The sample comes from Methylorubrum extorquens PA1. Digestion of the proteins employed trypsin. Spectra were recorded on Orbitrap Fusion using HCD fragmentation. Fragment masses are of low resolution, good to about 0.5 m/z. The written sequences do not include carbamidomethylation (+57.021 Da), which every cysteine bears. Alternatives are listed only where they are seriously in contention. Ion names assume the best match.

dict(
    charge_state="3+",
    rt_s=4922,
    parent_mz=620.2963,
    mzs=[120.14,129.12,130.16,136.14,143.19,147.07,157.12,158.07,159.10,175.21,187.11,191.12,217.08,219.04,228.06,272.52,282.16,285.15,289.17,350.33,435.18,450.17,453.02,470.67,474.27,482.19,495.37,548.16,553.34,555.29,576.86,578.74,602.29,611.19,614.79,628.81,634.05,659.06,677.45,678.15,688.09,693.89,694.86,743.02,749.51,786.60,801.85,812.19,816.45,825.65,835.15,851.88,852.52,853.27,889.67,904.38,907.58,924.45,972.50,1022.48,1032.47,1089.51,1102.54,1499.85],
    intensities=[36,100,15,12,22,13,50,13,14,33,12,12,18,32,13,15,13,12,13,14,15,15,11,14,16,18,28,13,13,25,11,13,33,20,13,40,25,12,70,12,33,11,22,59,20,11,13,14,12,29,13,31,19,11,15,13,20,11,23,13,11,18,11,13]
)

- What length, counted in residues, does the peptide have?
  It has 16 residues.

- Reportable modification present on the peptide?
  No modification to report.

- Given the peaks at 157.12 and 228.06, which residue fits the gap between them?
  Gap: 70.94 | Match: alanine (A) | Residue mass: 71.04

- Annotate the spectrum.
  147.07 y1, 495.37 y4, 825.65 y7, 972.50 y8, 555.29 y9^2, 628.81 y10^2, 677.45 y11^2, 743.02 y12^2, 816.45 y13^2, 851.88 y14^2, 157.12 b2, 228.06 b3, 187.11 y2-NH3, 129.12 a2 or y1-H2O, 120.14 imm(F), 136.14 imm(Y), 159.10 imm(W)

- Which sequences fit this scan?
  {"GVAFMPFHFSGWYQGK": "99%"}